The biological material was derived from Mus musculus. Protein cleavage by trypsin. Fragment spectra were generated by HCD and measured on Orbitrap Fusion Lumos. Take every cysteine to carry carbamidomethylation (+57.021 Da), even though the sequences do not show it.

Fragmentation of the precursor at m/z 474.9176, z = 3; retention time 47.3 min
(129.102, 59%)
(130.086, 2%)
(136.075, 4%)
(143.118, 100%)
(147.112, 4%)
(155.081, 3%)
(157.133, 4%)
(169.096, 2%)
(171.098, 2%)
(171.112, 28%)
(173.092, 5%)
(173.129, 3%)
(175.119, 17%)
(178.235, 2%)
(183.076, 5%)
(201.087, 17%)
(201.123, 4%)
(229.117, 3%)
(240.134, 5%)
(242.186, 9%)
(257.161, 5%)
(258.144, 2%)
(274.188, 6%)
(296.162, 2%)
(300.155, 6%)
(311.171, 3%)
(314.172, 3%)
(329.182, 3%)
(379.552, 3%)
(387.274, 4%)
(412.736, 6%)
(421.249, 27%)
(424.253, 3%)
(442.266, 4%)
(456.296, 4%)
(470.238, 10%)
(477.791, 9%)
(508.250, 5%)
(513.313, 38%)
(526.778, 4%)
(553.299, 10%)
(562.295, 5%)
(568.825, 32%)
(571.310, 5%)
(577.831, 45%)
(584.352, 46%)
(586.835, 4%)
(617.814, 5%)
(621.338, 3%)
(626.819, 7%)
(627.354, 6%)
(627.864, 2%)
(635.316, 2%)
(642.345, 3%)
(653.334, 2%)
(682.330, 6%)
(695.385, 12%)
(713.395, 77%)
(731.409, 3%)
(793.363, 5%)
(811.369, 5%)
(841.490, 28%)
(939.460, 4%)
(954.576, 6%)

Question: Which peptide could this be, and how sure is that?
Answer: AVEALKEAGS[Phospho]IVR
Match probability: 99%
Next best: n/a

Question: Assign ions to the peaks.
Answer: {"a2": 143.118, "b2": 171.112, "internal-EA-CO": 173.092, "y1": 175.119, "internal-EA-H2O": 183.076, "internal-EA": 201.087, "internal-VE-CO": 201.123, "internal-VE": 229.117, "internal-KE-H2O": 240.134, "internal-LK": 242.186, "y2-NH3": 257.161, "internal-KE": 258.144, "y2": 274.188, "internal-EAL-H2O": 296.162, "b3": 300.155, "internal-KEA-H2O": 311.171, "internal-EAL": 314.172, "internal-KEA": 329.182, "y3": 387.274, "y8-H3PO4^2": 421.249, "internal-EALK": 442.266, "y4-H3PO4": 456.296, "y8^2": 470.238, "y9-H3PO4^2": 477.791, "y5-H3PO4": 513.313, "y9^2": 526.778, "y10-H2O^2": 553.299, "y10^2": 562.295, "y11-H3PO4^2": 577.831, "y6-H3PO4": 584.352, "y11-H2O^2": 617.814, "y11^2": 626.819, "y6": 682.330, "y7-H3PO4": 713.395, "y7-H2O": 793.363, "y7": 811.369, "y8-H3PO4": 841.490, "y8": 939.460, "y9-H3PO4": 954.576}

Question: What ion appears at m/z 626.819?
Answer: The annotation at m/z 626.819 is y11^2, which stands for the last 11 residues (EALKEAGSIVR), charge 2+.

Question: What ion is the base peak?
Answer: m/z: 143.118 | Ion: a2 | Description: the first 2 residues (AV), charge 1+, minus CO

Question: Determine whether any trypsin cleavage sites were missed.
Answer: Uncut after K6; total 1.